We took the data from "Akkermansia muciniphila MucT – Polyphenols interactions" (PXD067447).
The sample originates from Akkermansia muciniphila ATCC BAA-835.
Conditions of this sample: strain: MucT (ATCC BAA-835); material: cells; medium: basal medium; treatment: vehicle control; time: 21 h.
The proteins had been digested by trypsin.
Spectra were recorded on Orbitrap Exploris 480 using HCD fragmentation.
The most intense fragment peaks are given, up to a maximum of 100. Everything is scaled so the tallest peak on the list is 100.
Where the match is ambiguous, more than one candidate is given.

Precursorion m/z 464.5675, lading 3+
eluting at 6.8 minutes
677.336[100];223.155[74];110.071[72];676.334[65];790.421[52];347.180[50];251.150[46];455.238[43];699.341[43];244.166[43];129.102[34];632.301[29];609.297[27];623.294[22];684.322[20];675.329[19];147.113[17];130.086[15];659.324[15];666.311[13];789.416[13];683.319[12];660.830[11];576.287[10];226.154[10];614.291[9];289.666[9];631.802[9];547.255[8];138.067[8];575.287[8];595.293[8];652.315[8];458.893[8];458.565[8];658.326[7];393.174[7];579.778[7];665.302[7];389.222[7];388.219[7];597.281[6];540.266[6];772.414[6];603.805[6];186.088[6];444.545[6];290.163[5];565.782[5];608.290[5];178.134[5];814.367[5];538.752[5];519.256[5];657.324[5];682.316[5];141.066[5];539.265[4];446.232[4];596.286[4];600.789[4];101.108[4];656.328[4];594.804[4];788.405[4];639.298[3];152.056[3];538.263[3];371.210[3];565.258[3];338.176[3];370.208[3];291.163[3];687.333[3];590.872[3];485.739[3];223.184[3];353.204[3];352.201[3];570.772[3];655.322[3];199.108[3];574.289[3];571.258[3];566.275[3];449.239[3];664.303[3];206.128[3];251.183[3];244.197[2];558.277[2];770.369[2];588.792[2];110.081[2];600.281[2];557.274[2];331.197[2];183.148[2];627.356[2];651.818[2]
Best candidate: ANIREDDRTSSK (high, 99%)
Formula: C54H94N20O23 | Share of listed intensity explained: 25% | Bonds covered: 7 of 11 | From protein: DNA polymerase III subunit alpha (Amuc_0374, B2UNA1) | Position in protein: 1072-1083 | Species: Akkermansia muciniphila
Peak annotations: 347.180 = y(6) 2+ | 699.341 = b(6) | 129.102 = y(1)-H2O | 623.294 = b(11) 2+ | 147.113 = y(1) | 130.086 = y(1)-NH3 | 660.830 = y(11) 2+ | 614.291 = b(11)-H2O 2+ | 289.666 = y(5) 2+ | 595.293 = y(10)-NH3 2+ | 652.315 = y(11)-NH3 2+ | 458.893 = precursor-NH3 3+ | 458.565 = precursor-H2O 3+ | 579.778 = b(10) 2+ | 603.805 = y(10) 2+ | 186.088 = b(2) | 814.367 = b(7) | 538.752 = y(9)-NH3 2+ | 682.316 = b(6)-NH3 | 101.108 = imm(K) | 594.804 = y(10)-H2O 2+ | 538.263 = y(9)-H2O 2+ | 338.176 = y(6)-H2O 2+ | 485.739 = b(8) 2+ | 570.772 = b(10)-H2O 2+ | 651.818 = y(11)-H2O 2+
Looks chimeric with: HITGEGSPK/2 at m/z 463.24, with 244.166 = y(2) | 251.150 = b(2) | 331.197 = y(3) | 352.201 = b(3) | 388.219 = y(4) | 675.329 = y(7)